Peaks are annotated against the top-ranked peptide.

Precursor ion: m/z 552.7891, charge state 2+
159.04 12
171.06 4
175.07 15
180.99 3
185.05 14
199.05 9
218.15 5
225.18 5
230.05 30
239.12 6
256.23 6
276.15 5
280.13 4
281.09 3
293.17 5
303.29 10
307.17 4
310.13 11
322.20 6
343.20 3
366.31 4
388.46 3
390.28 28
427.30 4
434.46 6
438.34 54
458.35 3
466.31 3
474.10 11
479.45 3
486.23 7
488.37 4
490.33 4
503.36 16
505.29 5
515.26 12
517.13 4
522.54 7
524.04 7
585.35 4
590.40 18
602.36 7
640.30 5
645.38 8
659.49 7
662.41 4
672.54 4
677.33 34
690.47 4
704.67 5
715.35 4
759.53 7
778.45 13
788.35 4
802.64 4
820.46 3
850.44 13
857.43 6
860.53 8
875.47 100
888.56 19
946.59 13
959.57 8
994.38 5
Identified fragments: 175.07 y1 +R, 303.29 y2 +Q, 390.28 y3 +S, 503.36 y4 +L, 590.40 y5 +S, 677.33 y6 +S, 778.45 y7 +T, 875.47 y8 +P, 438.34 y8++, 946.59 y9 +A, 474.10 y9++, 159.04 b2 +SA, 230.05 b3 +A, 515.26 b6 +PTS, 602.36 b7 +S, 715.35 b8 +L, 486.23 y4-NH3, 857.43 y8-H2O
Candidates: {"SAAPTSSLSQR": "firm"}
Modifications: none
Chemical formula: C44H77N15O18
Matched intensity: 60%
Bonds covered: 9 of 10
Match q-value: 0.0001
Observed mass: 1103.564 Da

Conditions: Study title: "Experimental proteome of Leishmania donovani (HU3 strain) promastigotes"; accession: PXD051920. Material from Leishmania donovani was analysed. The sample: strain: HU3; material: promastigote cells; time: mid-logarithmic growth phase; medium: RPMI with 10% fetal bovine serum and hemin. Enzyme: trypsin. The instrument used was LTQ Orbitrap Velos. Fragment tolerance: 0.5 m/z.